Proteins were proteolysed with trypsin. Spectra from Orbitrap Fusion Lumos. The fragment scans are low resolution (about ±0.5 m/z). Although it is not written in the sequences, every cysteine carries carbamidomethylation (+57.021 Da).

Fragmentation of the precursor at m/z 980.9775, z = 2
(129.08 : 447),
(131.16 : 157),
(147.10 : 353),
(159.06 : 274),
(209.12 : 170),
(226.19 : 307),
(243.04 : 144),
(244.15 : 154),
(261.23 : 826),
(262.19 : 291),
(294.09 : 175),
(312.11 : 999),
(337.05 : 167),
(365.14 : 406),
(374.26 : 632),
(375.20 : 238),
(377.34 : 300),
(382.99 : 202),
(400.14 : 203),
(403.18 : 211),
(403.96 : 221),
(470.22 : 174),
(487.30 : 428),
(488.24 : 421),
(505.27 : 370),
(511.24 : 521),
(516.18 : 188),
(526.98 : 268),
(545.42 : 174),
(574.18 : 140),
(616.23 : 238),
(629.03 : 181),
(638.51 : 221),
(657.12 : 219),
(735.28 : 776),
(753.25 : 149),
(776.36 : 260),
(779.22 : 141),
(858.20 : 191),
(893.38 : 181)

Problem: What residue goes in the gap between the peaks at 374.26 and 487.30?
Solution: For a gap of 113.04, the match is leucine or isoleucine (L/I), with residue mass 113.08.

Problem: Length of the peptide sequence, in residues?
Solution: 17 amino acid residues.

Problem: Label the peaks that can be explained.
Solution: 312.11 [b3] | 261.23 [y2] | 374.26 [y3] | 511.24 [b5] | 129.08 [y1-H2O] | 487.30 [y4] | 365.14 [b4-H2O] | 147.10 [y1] | 776.36 [y6] | 616.23 [y5] | 294.09 [b3-H2O] | 470.22 [y4-NH3] | 244.15 [y2-NH3] | 243.04 [y2-H2O]

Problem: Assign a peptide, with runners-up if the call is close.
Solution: (-17.03)-QLSAQGQM(+15.99)TQLCELINK (almost certain, 99%)